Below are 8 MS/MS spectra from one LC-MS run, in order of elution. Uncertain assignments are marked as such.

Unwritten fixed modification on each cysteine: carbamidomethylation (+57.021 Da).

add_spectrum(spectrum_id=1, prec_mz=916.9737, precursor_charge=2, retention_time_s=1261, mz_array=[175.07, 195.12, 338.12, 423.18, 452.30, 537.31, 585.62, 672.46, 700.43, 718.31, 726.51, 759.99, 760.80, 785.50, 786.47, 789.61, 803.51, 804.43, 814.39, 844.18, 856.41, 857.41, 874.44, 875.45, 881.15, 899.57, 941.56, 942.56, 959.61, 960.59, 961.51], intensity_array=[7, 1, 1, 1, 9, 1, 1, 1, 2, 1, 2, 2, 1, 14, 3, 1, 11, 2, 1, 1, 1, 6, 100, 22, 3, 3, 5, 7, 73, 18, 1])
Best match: unknown

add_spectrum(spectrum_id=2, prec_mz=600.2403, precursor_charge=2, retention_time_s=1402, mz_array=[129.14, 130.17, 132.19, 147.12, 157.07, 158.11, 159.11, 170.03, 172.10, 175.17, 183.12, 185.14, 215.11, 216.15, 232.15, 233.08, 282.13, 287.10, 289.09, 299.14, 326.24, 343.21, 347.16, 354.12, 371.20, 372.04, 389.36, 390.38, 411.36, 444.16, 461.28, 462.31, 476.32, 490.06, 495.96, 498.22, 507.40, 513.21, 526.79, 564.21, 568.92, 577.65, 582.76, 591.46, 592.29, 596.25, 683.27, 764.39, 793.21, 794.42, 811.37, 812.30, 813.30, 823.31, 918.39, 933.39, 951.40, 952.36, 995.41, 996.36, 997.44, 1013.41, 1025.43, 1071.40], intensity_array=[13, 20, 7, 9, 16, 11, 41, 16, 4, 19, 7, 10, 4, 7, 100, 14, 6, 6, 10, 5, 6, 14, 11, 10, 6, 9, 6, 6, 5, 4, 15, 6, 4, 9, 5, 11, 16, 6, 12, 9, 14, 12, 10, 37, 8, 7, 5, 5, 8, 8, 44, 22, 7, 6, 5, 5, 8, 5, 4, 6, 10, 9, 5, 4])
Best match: none found

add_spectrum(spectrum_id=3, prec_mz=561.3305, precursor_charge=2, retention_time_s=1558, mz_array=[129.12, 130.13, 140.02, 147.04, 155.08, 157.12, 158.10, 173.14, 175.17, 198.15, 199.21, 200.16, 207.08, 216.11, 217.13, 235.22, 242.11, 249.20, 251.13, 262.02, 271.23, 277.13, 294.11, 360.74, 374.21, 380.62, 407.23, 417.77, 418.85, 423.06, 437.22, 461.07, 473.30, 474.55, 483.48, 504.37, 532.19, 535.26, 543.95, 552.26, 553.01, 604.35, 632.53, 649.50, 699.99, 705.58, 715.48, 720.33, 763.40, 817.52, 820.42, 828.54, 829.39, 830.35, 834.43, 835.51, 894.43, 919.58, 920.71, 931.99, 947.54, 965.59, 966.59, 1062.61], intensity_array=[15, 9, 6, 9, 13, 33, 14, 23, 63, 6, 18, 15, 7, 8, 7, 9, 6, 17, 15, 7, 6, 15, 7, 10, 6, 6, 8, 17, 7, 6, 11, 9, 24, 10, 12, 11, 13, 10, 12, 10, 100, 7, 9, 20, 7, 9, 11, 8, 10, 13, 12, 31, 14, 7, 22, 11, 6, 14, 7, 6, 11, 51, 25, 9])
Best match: unassigned

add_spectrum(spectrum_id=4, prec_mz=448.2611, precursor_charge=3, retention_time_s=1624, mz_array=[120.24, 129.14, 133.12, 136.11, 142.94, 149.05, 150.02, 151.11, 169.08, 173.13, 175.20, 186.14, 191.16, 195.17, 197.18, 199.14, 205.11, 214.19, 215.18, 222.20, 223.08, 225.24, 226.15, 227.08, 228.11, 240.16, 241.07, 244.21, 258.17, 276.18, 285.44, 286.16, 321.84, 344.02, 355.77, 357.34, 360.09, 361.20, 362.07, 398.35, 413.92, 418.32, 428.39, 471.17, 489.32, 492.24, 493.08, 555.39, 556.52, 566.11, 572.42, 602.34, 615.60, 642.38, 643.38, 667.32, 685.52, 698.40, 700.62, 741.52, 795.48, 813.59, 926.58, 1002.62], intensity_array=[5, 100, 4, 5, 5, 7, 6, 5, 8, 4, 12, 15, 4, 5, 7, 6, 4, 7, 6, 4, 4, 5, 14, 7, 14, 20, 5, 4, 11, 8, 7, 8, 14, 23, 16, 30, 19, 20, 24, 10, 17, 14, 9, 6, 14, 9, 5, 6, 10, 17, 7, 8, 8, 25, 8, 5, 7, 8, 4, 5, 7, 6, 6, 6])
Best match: LVADLLKTAGADR [70%]; else another sequence or form [30%]
What each peak is:
ion	m/z
y3	361.20
y7++	360.09
y11++	566.11
y5	489.32
y4	418.32
y1	175.20
b10++	492.24
y12++	615.60
b2-H2O	195.17

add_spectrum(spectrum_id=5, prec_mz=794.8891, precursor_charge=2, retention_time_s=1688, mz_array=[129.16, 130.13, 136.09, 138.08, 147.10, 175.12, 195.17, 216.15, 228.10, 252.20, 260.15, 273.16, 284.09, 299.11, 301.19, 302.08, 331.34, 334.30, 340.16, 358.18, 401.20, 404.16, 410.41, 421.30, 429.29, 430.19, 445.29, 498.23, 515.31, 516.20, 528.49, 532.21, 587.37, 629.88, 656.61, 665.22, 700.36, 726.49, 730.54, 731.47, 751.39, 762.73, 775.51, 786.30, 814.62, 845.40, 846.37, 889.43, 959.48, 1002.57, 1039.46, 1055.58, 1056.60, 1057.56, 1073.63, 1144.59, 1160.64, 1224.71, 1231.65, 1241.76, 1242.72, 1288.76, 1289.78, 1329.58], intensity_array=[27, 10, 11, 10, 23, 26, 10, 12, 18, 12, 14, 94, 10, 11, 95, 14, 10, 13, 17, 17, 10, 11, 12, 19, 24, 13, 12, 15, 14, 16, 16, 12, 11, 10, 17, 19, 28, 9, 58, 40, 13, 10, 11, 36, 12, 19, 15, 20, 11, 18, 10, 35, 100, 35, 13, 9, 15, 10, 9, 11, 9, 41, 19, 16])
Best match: not identified

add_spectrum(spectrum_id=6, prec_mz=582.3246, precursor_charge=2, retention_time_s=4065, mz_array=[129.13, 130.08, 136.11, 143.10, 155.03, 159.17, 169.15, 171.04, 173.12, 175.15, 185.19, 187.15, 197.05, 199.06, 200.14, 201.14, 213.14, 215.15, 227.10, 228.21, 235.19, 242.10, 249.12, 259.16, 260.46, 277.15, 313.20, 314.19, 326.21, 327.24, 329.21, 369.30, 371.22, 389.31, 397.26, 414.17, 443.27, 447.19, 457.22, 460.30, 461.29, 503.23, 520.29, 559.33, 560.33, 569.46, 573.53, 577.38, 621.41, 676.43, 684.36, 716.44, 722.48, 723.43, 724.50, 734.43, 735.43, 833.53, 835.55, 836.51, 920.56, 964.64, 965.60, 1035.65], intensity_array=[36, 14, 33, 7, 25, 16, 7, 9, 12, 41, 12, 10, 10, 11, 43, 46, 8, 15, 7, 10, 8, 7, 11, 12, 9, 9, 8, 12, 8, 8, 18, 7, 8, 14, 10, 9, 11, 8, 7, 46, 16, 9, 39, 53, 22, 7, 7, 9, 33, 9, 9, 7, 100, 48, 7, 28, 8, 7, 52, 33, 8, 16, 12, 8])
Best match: KLFELTEAGR [45%]; else another sequence or form [55%]
What each peak is:
ion	m/z
y1	175.15
y2-NH3	215.15
b3	389.31
y4-H2O	414.17
b3-H2O	371.22
y9	1035.65
b2	242.10
precursor-H2O++	573.53
a7	833.53

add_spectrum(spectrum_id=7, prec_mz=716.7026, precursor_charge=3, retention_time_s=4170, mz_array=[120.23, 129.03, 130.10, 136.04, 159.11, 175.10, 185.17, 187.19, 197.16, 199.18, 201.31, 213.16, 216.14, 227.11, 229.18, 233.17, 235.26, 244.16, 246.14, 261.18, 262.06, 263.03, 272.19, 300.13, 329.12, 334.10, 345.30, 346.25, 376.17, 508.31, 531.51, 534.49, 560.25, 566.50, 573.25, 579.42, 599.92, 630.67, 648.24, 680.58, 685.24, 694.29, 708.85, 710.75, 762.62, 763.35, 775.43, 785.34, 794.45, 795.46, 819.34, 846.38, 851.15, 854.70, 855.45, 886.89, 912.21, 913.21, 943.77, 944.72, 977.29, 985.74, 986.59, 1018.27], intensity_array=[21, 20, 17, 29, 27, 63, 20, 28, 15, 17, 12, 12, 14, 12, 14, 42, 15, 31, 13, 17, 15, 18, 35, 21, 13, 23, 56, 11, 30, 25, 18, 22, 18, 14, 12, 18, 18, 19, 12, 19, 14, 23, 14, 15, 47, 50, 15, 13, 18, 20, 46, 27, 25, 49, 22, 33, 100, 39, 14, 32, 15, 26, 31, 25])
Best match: IFDALNNVESM(ox)RPAIDAVR as its M+1 isotope [90%]
Formula: C92H151N27O30S; Intensity explained: 26%
What each peak is:
ion	m/z
y1	175.10
y3	345.30
a2	233.17
y16++	886.89
b3	376.17
y15++	851.15
immonium F	120.23
y11++	630.67
y12++	680.58
y14++	794.45
b5	560.25
b2	261.18
precursor-H2O+++	710.75
y10++	566.50
y5	573.25

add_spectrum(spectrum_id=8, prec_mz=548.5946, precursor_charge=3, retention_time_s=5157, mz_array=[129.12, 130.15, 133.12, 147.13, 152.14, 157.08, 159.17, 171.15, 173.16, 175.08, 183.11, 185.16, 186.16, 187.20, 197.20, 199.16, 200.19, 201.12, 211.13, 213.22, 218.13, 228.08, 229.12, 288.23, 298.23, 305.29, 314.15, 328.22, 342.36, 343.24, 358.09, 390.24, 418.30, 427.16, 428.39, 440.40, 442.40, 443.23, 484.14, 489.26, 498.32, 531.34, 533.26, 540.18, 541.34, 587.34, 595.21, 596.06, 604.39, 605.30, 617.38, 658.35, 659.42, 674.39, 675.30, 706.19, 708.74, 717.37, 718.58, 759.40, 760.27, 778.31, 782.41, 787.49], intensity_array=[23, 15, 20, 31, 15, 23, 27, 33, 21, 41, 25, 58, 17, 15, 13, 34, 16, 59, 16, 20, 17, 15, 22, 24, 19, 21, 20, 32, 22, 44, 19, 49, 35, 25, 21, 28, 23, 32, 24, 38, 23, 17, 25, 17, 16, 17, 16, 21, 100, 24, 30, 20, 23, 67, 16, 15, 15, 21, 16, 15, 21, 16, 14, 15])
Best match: VEIERAHMEEDTGK [65%]; else another sequence or form [35%]
What each peak is:
ion	m/z
a2	201.12
b7++	418.30
y1	147.13
y1-H2O	129.12
b2	229.12
y3	305.29
a3 or b5++	314.15
y10++	587.34

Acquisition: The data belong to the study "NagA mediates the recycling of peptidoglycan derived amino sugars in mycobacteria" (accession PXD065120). Sample species: Mycolicibacterium smegmatis. Recorded for this sample: material: whole cells; medium: Middlebrook 7H9; time: mid-exponential phase (OD600 0.8); genotype: wild type. Enzyme used for proteolysis: trypsin. Instrument = Orbitrap Fusion. The fragment scans are low resolution (about ±0.5 m/z).